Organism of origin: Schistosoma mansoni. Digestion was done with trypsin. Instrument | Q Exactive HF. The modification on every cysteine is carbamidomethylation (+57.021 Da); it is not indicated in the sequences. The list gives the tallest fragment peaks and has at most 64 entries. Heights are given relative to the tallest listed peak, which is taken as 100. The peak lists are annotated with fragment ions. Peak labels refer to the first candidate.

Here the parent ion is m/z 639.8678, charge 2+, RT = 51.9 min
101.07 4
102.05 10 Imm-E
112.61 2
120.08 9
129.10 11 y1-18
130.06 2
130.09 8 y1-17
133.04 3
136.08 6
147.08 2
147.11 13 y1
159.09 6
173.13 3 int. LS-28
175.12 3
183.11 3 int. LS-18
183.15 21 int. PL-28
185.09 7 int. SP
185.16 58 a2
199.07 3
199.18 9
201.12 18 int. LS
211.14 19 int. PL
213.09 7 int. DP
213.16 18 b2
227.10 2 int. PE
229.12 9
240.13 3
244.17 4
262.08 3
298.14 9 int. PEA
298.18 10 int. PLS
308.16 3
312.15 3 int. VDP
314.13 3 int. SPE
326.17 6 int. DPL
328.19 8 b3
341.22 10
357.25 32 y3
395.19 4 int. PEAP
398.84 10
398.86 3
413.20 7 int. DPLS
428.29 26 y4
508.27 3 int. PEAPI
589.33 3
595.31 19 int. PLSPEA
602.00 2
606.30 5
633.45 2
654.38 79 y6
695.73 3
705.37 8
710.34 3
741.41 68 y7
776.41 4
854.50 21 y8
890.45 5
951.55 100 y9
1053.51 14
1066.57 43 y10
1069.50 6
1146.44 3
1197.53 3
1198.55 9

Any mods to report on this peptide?
No modification to report.

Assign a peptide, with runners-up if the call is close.
IVDPLSPEAPIK - 99%